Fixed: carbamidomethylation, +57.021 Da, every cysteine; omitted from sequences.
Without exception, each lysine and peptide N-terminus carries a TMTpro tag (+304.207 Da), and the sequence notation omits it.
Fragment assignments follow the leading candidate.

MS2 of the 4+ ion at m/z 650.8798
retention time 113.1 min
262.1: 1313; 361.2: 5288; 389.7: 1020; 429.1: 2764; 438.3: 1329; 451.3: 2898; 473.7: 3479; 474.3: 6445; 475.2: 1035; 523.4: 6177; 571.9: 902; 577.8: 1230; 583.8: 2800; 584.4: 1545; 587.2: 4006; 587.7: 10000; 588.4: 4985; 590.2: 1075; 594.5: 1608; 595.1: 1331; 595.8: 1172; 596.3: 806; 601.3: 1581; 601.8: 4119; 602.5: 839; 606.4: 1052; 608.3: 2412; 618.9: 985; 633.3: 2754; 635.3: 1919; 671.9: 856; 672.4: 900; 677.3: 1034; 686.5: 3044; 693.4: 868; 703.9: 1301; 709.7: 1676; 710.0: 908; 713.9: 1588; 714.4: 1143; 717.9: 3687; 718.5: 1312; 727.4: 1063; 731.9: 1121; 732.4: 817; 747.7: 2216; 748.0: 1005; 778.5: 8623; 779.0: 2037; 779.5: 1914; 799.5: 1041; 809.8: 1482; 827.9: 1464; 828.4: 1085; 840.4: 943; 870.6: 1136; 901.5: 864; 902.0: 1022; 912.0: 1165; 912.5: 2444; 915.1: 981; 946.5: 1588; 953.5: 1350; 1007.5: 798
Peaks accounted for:
m/z 262.1: y2+
m/z 361.2: y3+
m/z 474.3: y4+
m/z 587.2: y5+
m/z 686.5: y6+
m/z 799.5: y7+
m/z 870.6: y8+
m/z 583.8: y11++
m/z 713.9: y13++
m/z 827.9: y15++
m/z 912.5: y17++
m/z 677.3: b4+
m/z 946.5: b7+
m/z 523.4: b8++
m/z 717.9: b11++
m/z 901.5: b15++
m/z 1007.5: b17++
m/z 778.5: b5+ or y14++
m/z 475.2: y4+ iso1
ID: ISGDTPAVELFPQAALVLLVSR [0.99]
Modifications: only the fixed ones; Explained intensity: 41%; Backbone bonds with an ion: 13 of 21; Taxon: Streptomyces formicae; Observed mass: 2599.490 Da

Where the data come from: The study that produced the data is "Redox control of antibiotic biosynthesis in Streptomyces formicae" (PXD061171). Taxonomy: Streptomyces formicae. Sample conditions: material: whole-cell biomass; medium: SFM agar; time: 5 days growth. The protease used was trypsin. Data were collected with CID fragmentation on Orbitrap Eclipse. Fragments were measured at unit resolution, so match them within 0.5 m/z.